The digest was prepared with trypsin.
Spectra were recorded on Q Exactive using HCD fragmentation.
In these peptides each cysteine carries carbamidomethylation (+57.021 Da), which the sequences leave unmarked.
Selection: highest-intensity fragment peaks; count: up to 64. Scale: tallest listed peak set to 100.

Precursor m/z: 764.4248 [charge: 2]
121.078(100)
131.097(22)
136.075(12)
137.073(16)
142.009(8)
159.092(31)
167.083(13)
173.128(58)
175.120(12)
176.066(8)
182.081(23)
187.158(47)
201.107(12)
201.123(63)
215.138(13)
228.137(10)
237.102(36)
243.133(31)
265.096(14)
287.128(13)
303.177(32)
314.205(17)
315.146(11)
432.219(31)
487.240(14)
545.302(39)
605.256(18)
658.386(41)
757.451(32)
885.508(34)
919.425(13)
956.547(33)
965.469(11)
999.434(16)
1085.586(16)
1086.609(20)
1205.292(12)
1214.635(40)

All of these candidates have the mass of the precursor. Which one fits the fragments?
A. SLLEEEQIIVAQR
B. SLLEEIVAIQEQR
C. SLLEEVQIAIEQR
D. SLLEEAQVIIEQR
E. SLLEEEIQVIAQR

SLLEEAQVIIEQR, option D. Compare the matched b and y ions: 7 for A, 8 for B, 9 for C, 12 for D and 7 for E.

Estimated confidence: 99%
Fragment annotation: 173.128 is a2, 175.120 is y1, 201.123 is b2, 215.138 is int. LE-CO, 243.133 is int. LE, 303.177 is y2, 314.205 is b3, 432.219 is y3, 545.302 is y4, 658.386 is y5, 757.451 is y6, 885.508 is y7, 956.547 is y8, 1085.586 is y9, 1214.635 is y10